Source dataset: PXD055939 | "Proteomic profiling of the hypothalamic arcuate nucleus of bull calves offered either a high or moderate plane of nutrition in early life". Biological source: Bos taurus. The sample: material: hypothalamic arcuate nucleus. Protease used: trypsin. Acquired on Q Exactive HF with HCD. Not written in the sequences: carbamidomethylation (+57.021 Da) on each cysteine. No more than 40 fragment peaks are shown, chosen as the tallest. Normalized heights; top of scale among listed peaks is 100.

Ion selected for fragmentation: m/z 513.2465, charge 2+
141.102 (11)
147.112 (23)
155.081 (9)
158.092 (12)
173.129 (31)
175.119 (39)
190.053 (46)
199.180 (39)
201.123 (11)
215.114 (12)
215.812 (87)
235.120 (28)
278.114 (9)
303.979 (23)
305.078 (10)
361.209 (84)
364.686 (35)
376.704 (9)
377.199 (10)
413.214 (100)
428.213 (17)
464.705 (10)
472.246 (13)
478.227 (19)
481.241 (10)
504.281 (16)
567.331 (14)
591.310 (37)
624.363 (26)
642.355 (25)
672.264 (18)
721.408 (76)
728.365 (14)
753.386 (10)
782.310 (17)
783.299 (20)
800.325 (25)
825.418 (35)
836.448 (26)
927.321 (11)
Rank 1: (ac)-M(ox)DPGAALHR (firm)
Theoretical neutral mass: 1024.4760 Da; Error: +2.4 ppm; Explained intensity: 31%; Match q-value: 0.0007; Neutral mass: 1024.478 Da; Order taken from the database: A5-H8
Annotated peaks: y1-NH3 158.092; y1 175.119; b1 190.053; b2 305.078; y7++ 361.209; y5 567.331; y6 624.363; y7 721.408; y8 836.448